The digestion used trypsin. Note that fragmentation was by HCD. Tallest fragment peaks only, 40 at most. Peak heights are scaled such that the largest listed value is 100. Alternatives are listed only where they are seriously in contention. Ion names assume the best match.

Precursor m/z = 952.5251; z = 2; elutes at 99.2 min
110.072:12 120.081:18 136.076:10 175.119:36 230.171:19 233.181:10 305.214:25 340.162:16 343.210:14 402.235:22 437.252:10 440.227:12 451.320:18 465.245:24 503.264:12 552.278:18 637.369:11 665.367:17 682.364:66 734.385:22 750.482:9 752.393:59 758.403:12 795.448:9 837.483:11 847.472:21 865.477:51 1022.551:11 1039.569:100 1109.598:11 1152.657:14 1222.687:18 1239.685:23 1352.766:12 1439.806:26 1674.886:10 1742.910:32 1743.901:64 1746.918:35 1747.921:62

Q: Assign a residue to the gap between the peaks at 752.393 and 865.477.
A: The distance between the peaks is 113.084, which fits the residue mass of leucine or isoleucine (L/I), 113.084.

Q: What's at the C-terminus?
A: Residue: arginine (R).

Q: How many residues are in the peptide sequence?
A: 14 residues in total.

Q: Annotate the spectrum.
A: 175.119 (y(1)), 343.210 (y(3)), 682.364 (y(6)), 795.448 (y(7)), 1039.569 (y(9)), 1152.657 (y(10)), 1239.685 (y(11)), 1352.766 (y(12)), 1439.806 (y(13)), 465.245 (b(1)), 552.278 (b(2)), 665.367 (b(3)), 752.393 (b(4)), 865.477 (b(5)), 1109.598 (b(7)), 1222.687 (b(8)), 440.227 (y(4)-NH3), 1022.551 (y(9)-NH3), 734.385 (b(4)-H2O), 847.472 (b(5)-H2O), 437.252 (a(1)), 637.369 (a(3)), 837.483 (a(5)), 340.162 (internal-PQN), 120.081 (imm. F), 305.214 (cleaved tag)

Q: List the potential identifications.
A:
#1 (+304.21)-C(+57.02)SLSIPFIPQNPAR (99%)